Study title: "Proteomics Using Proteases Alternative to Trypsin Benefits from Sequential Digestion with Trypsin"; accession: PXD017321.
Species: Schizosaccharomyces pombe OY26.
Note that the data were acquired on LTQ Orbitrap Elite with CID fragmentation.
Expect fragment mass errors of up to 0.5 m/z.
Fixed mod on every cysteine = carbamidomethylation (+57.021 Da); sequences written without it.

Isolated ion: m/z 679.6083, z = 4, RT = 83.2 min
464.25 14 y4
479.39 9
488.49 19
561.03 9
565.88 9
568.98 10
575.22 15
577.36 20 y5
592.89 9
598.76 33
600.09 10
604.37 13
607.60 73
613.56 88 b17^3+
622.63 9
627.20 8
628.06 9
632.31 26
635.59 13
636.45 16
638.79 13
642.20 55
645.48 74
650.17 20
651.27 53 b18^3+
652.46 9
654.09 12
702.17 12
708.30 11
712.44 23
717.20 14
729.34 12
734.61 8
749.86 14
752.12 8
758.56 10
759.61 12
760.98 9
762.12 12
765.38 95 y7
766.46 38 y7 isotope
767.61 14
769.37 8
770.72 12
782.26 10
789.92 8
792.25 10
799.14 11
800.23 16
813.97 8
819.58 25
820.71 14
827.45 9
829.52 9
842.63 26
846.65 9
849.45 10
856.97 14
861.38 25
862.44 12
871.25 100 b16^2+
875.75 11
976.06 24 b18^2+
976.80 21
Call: DDMGVFARNHVKVLGTPISTLKTSE (0.90)
Modified residues: none
Intensity explained: 32%
Cleavages seen: 5 of 24
From protein: Carbamoyl phosphate synthase arginine-specific large chain, mitochondrial (arg4, O94313)
Location: 182-206
Residues whose order the peaks leave open: D1-T16, S19-T20, K22-E25